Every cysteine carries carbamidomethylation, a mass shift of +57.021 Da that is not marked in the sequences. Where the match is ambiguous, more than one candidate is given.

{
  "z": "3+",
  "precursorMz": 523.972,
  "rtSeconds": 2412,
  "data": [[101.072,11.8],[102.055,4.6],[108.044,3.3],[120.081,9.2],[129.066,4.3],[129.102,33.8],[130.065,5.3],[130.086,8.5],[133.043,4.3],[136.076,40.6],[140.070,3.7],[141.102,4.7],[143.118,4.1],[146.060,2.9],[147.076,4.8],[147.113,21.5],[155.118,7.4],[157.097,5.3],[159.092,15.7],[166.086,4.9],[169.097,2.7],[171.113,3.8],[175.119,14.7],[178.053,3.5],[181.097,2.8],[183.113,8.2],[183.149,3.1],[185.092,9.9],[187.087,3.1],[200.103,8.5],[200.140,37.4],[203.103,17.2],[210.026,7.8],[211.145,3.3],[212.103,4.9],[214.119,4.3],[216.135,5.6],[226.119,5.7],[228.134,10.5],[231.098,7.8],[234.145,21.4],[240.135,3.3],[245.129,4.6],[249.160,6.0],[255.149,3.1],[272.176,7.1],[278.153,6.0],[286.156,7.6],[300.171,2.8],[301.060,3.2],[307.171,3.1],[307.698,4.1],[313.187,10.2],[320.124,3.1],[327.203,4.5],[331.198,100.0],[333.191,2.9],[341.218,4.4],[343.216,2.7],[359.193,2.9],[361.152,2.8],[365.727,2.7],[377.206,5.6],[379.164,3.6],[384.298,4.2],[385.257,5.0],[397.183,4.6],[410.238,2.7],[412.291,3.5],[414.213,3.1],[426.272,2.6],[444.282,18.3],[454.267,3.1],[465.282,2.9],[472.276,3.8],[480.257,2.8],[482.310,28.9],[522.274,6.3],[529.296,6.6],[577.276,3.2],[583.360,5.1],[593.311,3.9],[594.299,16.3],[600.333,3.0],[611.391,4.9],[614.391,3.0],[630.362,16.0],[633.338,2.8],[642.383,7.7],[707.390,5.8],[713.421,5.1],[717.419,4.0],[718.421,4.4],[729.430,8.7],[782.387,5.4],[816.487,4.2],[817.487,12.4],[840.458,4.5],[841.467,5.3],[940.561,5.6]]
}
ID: TEKIGIAQVWLPSK 0.99
Modifications: none; Bond coverage: 12 of 13; Protein's organism: Homo sapiens; Precursor neutral mass: 1568.894 Da; Residues the ladder does not order: T1-E2
Annotation: Q immonium 101.072; E immonium 102.055; y(1)-H2O 129.102; y(1)-NH3 130.086; y(1) 147.113; y(3)-H2O++ 157.097; W immonium 159.092; a(2) 203.103; y(2)-H2O 216.135; b(2) 231.098; y(2) 234.145; y(5)-NH3++ 307.171; y(3)-H2O 313.187; y(3) 331.198; b(3) 359.193; int KIGI 412.291; int QVW 414.213; y(4)-H2O 426.272; y(4) 444.282; b(4)-H2O 454.267; b(4) 472.276; b(5) 529.296; a(6) 614.391; y(5) 630.362; b(6) 642.383; b(7) 713.421; y(6) 729.430; y(7)-NH3 840.458

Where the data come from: The sample derives from Homo sapiens. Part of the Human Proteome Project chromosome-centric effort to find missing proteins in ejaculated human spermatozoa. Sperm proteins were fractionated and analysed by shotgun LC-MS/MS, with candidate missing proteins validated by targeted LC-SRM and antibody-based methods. The sample: material: ejaculated spermatozoa. The digesting enzyme was trypsin. The fragmentation method was HCD.